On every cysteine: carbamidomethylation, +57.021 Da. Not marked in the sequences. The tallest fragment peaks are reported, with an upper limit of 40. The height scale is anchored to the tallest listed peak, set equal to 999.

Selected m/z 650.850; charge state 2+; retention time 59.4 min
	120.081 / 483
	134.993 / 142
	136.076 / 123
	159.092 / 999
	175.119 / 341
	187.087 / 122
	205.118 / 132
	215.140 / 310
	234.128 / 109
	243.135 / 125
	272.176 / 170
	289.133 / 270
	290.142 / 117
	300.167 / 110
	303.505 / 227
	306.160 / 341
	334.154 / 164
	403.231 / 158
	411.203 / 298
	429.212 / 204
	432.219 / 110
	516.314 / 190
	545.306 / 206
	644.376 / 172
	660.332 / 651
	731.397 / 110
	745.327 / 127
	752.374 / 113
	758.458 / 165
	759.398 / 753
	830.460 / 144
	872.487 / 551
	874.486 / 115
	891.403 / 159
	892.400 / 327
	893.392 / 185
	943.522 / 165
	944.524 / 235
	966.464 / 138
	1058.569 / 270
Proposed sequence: ELWLVDIEAGR
Certainty: 99%
Mods: none
Elemental formula: C59H93N15O18
Calculated mass: 1299.6823 Da
Backbone bonds with an ion: 7 of 10
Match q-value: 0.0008
From protein: 6-phospho-beta-glucosidase (KB449_34555, A0ABT6TTD1)
Residues: 35-45
Residues the ladder does not order: E1-L2, E8-G10
Fragment assignments: 175.12 = y1; 432.22 = y4; 545.31 = y5; 660.33 = y6; 759.40 = y7; 872.49 = y8; 1058.57 = y9; 243.14 = b2; 429.21 = b3; 411.20 = b3-H2O; 215.14 = a2; 159.09 = imm(W)

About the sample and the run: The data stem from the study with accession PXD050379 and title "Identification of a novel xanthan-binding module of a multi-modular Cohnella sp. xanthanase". The sample material stems from Cohnella sp. Experimental condition: strain: 56 VKM B-36720; genome: JAZDQE000000000; material: culture supernatant (secretome); extract: in-gel tryptic digest. Enzymatic digestion was performed using trypsin. The mass spectrometer used was Q Exactive HF, with HCD as the fragmentation method.